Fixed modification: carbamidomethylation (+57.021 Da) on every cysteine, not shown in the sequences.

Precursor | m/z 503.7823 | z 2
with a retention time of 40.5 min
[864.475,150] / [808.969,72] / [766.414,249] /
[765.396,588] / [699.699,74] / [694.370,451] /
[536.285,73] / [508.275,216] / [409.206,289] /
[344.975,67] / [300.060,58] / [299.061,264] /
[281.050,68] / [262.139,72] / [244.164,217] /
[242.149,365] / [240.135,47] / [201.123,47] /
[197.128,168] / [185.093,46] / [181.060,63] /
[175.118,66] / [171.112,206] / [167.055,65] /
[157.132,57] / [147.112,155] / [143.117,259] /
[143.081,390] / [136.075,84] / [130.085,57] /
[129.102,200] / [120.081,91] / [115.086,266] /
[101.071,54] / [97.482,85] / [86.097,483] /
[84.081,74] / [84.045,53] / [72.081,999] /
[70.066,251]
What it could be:
1. AAVASVVFDK	99%
Mass error: +0.5 ppm
Explained intensity: 56%
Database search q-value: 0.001
Precursor neutral mass: 1005.550 Da
Annotation: 72.081 [imm V] | 84.081 [imm K-NH3] | 115.086 [a2] | 120.081 [imm F] | 129.102 [y1-H2O] | 130.085 [y1-NH3] | 143.081 [b2] | 143.117 [internal AV-CO] | 147.112 [y1] | 171.112 [internal AV] | 242.149 [b3] | 262.139 [y2] | 409.206 [y3] | 508.275 [y4] | 694.370 [y6] | 864.475 [y8]

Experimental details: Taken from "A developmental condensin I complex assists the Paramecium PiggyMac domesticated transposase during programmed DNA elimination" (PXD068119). Species: Paramecium tetraurelia. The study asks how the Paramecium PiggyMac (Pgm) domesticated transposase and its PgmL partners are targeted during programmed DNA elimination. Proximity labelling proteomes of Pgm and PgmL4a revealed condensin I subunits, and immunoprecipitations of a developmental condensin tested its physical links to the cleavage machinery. Proteins were proteolysed with trypsin. The spectra were recorded on timsTOF Pro 2.